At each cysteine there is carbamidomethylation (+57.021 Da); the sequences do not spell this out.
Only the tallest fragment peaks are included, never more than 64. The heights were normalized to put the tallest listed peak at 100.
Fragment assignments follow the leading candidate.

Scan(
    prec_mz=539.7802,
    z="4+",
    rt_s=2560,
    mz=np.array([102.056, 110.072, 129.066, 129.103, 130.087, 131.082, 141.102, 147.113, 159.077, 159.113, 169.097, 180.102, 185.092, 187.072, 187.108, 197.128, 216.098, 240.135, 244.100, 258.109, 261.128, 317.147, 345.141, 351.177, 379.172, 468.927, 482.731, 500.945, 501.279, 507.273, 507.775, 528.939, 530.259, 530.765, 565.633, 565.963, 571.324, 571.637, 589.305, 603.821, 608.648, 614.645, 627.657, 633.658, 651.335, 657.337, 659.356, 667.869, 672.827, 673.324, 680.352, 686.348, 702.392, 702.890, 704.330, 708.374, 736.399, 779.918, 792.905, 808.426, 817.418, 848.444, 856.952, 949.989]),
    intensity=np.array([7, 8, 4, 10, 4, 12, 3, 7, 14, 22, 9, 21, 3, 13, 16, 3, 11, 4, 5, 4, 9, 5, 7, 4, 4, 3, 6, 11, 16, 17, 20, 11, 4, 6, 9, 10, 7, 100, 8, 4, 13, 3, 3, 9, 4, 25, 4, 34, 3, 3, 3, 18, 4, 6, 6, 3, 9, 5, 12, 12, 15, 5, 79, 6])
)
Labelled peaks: 147.11 = y1, 131.08 = y2 2+, 667.87 = y13 2+, 736.40 = y14 2+, 779.92 = y15 2+, 808.43 = y16 2+, 856.95 = y17 2+, 571.64 = y17 3+, 949.99 = y19 2+, 633.66 = y19 3+, 657.34 = y20 3+, 686.35 = y21 3+, 187.11 = b2, 129.10 = y1-H2O, 130.09 = y1-NH3, 659.36 = y13-NH3 2+, 848.44 = y17-NH3 2+, 169.10 = b2-H2O, 240.14 = b3-H2O, 159.11 = a2, 129.07 = int. AG, 159.08 = int. SA, 185.09 = int. PS, 187.07 = int. GE, 216.10 = int. SAG, 258.11 = int. AGE, 345.14 = int. SAGE, 379.17 = int. PGSH, 102.06 = immonium E, 110.07 = immonium H
Putative peptide: VSAGEPGSHPSPAPRRSPAGNK
Confidence in the match: very high, 99%
Molecular formula: C90H146N32O30 | Matched intensity: 64% | Protein match: FERM, ARHGEF and pleckstrin domain-containing protein 1 (FARP1, Q9Y4F1) | Position in protein: 417-438 | Neutral mass: 2155.092 Da

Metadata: Species: Homo sapiens. The sample: method: Q Exactive, LC-MS/MS. Digestion was done with trypsin. Fragmentation type: HCD.